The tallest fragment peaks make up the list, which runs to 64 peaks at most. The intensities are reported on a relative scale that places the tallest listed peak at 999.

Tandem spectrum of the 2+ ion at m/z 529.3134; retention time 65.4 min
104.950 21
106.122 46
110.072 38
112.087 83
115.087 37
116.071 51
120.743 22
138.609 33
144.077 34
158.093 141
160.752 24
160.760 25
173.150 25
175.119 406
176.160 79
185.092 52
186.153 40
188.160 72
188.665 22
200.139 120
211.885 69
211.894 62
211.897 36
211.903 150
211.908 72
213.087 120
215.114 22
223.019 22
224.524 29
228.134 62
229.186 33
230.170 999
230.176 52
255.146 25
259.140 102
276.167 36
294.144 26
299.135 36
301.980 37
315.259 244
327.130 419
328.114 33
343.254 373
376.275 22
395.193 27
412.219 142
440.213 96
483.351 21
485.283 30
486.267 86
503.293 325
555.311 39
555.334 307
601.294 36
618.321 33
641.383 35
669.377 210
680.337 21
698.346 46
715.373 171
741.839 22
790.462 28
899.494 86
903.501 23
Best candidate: (tmt)-LPDNITR
Posterior probability: 99%
Close rivals: n/a
Mods: a TMT 6/10/11-plex tag on the N-terminus
Calculated monoisotopic mass: 1056.6130 Da
Precursor mass error: -0.8 ppm
Precursor neutral mass: 1056.612 Da
Ions assigned:
104.950 21 ?
106.122 46 ?
110.072 38 ?
112.087 83 imm. R-NH3
115.087 37 ?
116.071 51 ?
120.743 22 ?
138.609 33 ?
144.077 34 ?
158.093 141 y1-NH3
160.752 24 ?
160.760 25 ?
173.150 25 ?
175.119 406 y1
176.160 79 ?
185.092 52 internal PD-CO
186.153 40 ?
188.160 72 ?
188.665 22 ?
200.139 120 internal NI-CO
211.885 69 ?
211.894 62 ?
211.897 36 ?
211.903 150 ?
211.908 72 ?
213.087 120 internal PD
215.114 22 ?
223.019 22 ?
224.524 29 ?
228.134 62 internal NI
229.186 33 ?
230.170 999 intact tag
230.176 52 ?
255.146 25 ?
259.140 102 y2-NH3
276.167 36 y2
294.144 26 ?
299.135 36 ?
301.980 37 ?
315.259 244 a1
327.130 419 internal PDN
328.114 33 ?
343.254 373 b1
376.275 22 ?
395.193 27 ?
412.219 142 ?
440.213 96 internal PDNI
483.351 21 ?
485.283 30 y4-H2O
486.267 86 y4-NH3
503.293 325 y4
555.311 39 ?
555.334 307 b3
601.294 36 y5-NH3
618.321 33 y5
641.383 35 a4
669.377 210 b4
680.337 21 ?
698.346 46 y6-NH3
715.373 171 y6
741.839 22 ?
790.462 28 ?
899.494 86 ?
903.501 23 ?

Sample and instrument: The sample under study is from Drosophila melanogaster. Conditions of this sample: material: whole embryos; time: 3-5 h after egg laying (post-MZT); extract: iPOND streptavidin pull-down of EdU-labelled nascent chromatin; multiplexed conditions: EdU pulse and thymidine chase replicates. The enzyme used for digestion was trypsin. Fragmentation type: HCD.